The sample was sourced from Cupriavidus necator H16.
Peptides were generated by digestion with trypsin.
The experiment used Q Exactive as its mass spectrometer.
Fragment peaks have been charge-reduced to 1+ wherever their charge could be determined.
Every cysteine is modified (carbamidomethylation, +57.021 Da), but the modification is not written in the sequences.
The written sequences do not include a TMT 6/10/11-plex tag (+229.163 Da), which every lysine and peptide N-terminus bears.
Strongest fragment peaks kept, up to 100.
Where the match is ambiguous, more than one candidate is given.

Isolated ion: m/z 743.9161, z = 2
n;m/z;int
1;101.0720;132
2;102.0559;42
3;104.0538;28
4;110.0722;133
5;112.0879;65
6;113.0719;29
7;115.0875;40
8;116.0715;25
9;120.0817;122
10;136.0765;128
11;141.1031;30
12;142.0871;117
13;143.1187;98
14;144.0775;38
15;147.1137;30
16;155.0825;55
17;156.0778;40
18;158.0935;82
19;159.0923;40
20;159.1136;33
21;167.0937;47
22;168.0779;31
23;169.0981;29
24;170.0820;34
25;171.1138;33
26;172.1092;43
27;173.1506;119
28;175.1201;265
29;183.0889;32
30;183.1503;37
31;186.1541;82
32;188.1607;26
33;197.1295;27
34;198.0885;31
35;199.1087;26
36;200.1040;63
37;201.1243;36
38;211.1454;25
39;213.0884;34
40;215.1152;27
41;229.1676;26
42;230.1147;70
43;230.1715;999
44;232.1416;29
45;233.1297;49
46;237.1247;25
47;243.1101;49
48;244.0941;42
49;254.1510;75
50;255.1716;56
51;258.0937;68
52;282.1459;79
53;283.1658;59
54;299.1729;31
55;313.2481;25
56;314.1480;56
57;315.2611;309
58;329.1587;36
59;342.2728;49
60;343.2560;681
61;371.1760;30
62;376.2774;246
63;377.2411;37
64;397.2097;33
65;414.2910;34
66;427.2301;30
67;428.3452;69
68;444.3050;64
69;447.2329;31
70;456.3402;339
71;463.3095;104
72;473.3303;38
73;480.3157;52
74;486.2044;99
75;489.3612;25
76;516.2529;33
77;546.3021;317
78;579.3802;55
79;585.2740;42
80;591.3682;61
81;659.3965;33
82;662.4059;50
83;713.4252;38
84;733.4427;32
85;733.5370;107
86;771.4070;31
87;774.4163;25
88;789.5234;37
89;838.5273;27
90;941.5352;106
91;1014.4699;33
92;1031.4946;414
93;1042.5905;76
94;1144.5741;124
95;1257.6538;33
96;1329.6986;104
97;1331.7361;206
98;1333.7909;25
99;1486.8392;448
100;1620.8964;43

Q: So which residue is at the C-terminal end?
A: Arginine (R)

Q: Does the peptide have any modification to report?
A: No, none to report.

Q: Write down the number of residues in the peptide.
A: Peptide length = 11 residues.

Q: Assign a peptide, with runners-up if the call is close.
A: IIPCLDVTNGR
Confidence in the match: 99%

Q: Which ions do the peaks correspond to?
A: 112.0879 -> imm(R-NH3) | 158.0935 -> y1-NH3 | 175.1201 -> y1 | 215.1152 -> y2-NH3 | 230.1715 -> intact tag | 232.1416 -> y2 | 315.2611 -> a1 | 329.1587 -> y3-NH3 | 343.2560 -> b1 | 371.1760 -> int(IPC) | 428.3452 -> a2 | 447.2329 -> y4 | 456.3402 -> b2 | 486.2044 -> int(PCLD) | 516.2529 -> y9^2 | 546.3021 -> y5 | 585.2740 -> int(PCLDV) | 713.4252 -> b4 | 774.4163 -> y7 | 941.5352 -> b6 | 1014.4699 -> y9-NH3 | 1031.4946 -> y9 | 1144.5741 -> y10 | 1486.8392 -> precursor

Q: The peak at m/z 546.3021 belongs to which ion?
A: Ion y5 is the peak at m/z 546.3021: the last 5 residues (VTNGR), charge 1+.